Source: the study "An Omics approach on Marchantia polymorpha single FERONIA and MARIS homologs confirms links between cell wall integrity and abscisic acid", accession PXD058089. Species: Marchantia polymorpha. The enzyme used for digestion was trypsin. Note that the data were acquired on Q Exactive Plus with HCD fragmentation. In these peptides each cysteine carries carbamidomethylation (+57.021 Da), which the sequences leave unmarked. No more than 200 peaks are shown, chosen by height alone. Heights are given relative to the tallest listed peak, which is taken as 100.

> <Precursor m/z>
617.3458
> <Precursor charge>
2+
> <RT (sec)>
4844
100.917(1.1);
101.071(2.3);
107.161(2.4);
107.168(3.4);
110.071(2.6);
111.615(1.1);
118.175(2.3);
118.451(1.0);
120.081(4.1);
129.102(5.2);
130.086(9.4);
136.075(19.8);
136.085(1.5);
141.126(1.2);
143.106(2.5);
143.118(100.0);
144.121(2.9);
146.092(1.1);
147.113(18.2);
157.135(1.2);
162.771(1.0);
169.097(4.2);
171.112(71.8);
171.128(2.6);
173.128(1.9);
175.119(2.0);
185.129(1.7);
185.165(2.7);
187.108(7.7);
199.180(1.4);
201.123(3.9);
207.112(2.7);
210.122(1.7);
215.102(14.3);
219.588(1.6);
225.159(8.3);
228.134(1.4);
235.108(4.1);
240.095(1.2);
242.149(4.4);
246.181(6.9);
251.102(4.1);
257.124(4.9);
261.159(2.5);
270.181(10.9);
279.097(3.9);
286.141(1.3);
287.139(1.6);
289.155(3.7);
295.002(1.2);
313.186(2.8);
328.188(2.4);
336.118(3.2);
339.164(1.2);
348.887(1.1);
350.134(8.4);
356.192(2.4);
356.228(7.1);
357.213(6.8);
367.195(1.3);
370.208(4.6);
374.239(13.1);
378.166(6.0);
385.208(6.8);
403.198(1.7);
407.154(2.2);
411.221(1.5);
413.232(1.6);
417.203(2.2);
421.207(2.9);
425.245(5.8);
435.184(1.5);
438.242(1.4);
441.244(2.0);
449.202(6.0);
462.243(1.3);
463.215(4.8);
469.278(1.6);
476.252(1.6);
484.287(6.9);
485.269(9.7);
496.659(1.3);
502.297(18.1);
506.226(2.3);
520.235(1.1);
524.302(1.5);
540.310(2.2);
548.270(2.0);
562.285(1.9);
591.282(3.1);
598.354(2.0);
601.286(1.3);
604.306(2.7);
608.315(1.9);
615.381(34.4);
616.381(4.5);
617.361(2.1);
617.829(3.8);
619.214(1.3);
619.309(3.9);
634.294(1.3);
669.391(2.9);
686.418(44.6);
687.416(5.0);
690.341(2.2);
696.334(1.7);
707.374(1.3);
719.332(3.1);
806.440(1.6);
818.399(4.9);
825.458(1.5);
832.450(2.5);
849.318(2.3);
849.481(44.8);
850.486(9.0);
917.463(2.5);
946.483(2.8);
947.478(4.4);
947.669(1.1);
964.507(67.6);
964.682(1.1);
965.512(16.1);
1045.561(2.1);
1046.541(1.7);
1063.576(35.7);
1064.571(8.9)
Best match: GIVDYALQQVK
Posterior probability: 99%
Alternative assignments: -
Elemental formula: C56H92N14O17
Calculated monoisotopic mass: 1232.6765 Da
Precursor mass error: +0.5 ppm
Share of listed intensity explained: 83%
Bonds covered: 9 of 10
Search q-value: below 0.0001
Peak labels:
immonium Q	101.071
y1-18	129.102
y1-17	130.086
immonium Y	136.075
a2	143.118
a2 isotope	144.121
y1	147.113
AL-28 internal	157.135
b2	171.112
AL internal	185.129
VD-28 internal	187.108
YA-28 internal	207.112
VD internal	215.102
QV internal	228.134
YA internal	235.108
LQ internal	242.149
y2	246.181
DY-28 internal	251.102
QQ internal	257.124
b3	270.181
DY internal	279.097
ALQ internal	313.186
IVD internal	328.188
DYA internal	350.134
QQV internal	356.192
y3-18	356.228
y3-17	357.213
b4-18	367.195
LQQ internal	370.208
y3	374.239
VDY internal	378.166
b4	385.208
y7^2+	425.245
ALQQ internal	441.244
VDYA internal	449.202
DYAL internal	463.215
LQQV internal	469.278
YALQ internal	476.252
y4-18	484.287
y4-17	485.269
y4	502.297
b5	548.270
y5-17	598.354
y5	615.381
y5 isotope	616.381
b6	619.309
y6-17	669.391
y6	686.418
y6 isotope	687.416
y7-17	832.450
y7	849.481
y7 isotope	850.486
y8-17	947.478
y8	964.507
y8 isotope	965.512
y9-18	1045.561
y9-17	1046.541
y9	1063.576
y9 isotope	1064.571